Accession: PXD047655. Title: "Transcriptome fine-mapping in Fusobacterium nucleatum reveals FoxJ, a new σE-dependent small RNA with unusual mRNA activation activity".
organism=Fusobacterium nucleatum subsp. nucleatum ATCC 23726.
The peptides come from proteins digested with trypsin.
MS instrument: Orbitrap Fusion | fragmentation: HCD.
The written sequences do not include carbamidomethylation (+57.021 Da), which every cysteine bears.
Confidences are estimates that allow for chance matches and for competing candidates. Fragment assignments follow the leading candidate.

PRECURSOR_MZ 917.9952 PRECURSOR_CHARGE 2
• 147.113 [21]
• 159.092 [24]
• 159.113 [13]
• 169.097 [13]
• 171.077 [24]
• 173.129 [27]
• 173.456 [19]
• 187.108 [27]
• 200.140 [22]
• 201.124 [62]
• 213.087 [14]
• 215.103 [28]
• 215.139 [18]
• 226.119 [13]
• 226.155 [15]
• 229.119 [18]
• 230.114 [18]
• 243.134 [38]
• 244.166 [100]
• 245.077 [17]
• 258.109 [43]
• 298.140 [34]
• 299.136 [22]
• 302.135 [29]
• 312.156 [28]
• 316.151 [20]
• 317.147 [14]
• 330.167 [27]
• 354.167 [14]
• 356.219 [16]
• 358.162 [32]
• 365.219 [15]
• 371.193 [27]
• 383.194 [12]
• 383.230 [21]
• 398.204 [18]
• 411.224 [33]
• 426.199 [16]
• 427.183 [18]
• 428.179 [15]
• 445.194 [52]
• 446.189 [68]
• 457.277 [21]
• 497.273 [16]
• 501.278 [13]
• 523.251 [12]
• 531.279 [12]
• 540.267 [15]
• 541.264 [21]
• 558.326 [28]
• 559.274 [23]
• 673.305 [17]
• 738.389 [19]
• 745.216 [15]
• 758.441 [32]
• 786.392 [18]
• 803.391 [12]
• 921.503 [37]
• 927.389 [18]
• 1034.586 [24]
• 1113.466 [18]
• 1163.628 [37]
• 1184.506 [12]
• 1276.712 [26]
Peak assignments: y1 +K = 147.113, y2 +P = 244.166, y5 +GGV = 457.277, y6 +T = 558.326, y8 +SI = 758.441, y9 +Y = 921.503, y10 +L = 1034.586, y11 +E = 1163.628, y12 +I = 1276.712, b3 +STQ = 317.147, b4 +E = 446.189, b5 +L = 559.274, y2-H2O = 226.155, y4-NH3 = 383.230, b2-H2O = 171.077, b3-H2O = 299.136, b4-H2O = 428.179, b5-H2O = 541.264, a5 = 531.279, internal ELI = 356.219, internal QEL = 371.193
Suggested sequence: STQELIELYSITGGVPK
Match confidence: near certain, 99%
Modified residues: none
Molecular formula: C82H135N19O28
Precursor mass error: +1.9 ppm
Share of listed intensity explained: 39%
Backbone bonds with an ion: 11 of 16
Source protein: ATPase (HMPREF0397_1698, D5RER3)
Location: 184-200
Order taken from the database: S1-Q3, S10-I11, G13-V15